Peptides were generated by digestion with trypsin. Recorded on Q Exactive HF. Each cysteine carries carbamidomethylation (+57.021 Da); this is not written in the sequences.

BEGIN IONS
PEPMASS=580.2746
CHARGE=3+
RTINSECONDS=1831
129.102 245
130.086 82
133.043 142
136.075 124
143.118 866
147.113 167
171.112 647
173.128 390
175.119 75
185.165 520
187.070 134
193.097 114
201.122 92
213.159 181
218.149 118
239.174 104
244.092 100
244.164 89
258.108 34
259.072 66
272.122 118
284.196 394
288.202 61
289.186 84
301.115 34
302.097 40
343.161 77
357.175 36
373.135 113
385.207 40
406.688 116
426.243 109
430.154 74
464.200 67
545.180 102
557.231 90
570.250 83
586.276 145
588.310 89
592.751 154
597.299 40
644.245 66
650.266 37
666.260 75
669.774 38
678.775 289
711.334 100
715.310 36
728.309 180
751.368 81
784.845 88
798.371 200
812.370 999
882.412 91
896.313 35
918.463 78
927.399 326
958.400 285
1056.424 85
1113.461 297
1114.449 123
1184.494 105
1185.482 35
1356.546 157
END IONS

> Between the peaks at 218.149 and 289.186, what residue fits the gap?
It works out to 71.037, which fits alanine (A) (residue mass 71.037).

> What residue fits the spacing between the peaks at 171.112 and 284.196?
The gap is 113.084, which matches leucine or isoleucine (L/I), residue mass 113.084.

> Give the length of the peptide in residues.
The peptide is 17 residues long.

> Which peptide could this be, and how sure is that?
AVLVGDAGEDPECHAAK
Estimated confidence: 0.99
Next best: none

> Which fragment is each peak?
mz,ion
129.102,y1-H2O
130.086,y1-NH3
133.043,Imm-C(cam)
143.118,a2
147.113,y1
171.112,b2
185.165,int. VL-CO
187.070,int. DA
201.122,y2-NH3
213.159,int. VL
218.149,y2
244.092,int. GDA
258.108,int. AGE
272.122,int. VGD
284.196,b3
289.186,y3
301.115,int. GDAG
302.097,int. GED
343.161,int. VGDA
373.135,int. DAGE
385.207,int. LVGD
406.688,y7²⁺
426.243,y4
464.200,y8²⁺
557.231,y10²⁺
586.276,y5
592.751,y11²⁺
650.266,y12²⁺
666.260,int. PECHAA
669.774,y13-H2O²⁺
678.775,y13²⁺
715.310,y6
728.309,y14²⁺
784.845,y15²⁺
812.370,y7
927.399,y8
1113.461,y10
1184.494,y11
1356.546,y13

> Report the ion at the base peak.
Assignment for m/z 812.370: y7, i.e. the last 7 residues (PECHAAK), charge 1+.